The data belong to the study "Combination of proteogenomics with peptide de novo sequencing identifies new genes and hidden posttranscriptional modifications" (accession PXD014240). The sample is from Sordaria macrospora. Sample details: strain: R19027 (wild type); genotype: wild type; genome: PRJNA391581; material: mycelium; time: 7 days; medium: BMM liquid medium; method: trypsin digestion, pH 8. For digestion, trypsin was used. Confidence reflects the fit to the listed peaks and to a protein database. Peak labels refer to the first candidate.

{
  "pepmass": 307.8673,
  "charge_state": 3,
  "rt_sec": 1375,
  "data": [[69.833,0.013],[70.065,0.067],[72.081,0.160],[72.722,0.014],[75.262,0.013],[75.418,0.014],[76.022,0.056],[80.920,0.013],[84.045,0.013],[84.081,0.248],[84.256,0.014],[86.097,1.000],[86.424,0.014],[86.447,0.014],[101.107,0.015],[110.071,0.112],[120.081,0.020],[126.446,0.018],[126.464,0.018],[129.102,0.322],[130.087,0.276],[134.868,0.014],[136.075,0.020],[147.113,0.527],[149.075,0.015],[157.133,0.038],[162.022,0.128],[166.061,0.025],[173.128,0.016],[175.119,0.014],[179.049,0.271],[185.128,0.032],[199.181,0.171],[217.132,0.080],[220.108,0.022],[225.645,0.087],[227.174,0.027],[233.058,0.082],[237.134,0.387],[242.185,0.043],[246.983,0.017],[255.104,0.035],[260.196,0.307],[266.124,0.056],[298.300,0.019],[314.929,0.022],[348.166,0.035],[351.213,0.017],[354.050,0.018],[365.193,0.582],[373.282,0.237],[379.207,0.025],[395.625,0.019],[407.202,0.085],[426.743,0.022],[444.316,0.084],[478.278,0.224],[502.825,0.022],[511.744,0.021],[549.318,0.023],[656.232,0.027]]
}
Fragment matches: y1 (147.113); y2 (260.196); y3 (373.282); y4 (444.316); b2 (237.134); b3 (365.193); b4 (478.278); b5 (549.318); y1-H2O (129.102); y1-NH3 (130.087); y2-H2O (242.185); b3-NH3 (348.166); internal LA-CO (157.133); internal LA (185.128); internal LL-CO (199.181); internal LL (227.174); internal HQ (266.124); internal HQL (379.207); Imm-V (72.081); Imm-Q-NH3 (84.045); Imm-K-NH3 (84.081); Imm-L/I (86.097); Imm-K (101.107); Imm-H (110.071)
Plausible peptides:
#1 VHQLALLK | 0.99
Monoisotopic mass: 920.5807 Da
Matched intensity: 78%
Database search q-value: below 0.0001
From protein: Nucleoporin (SMACR_06686, A0A8S8ZEC8)
Residues: 1248-1255
Neutral mass: 920.580 Da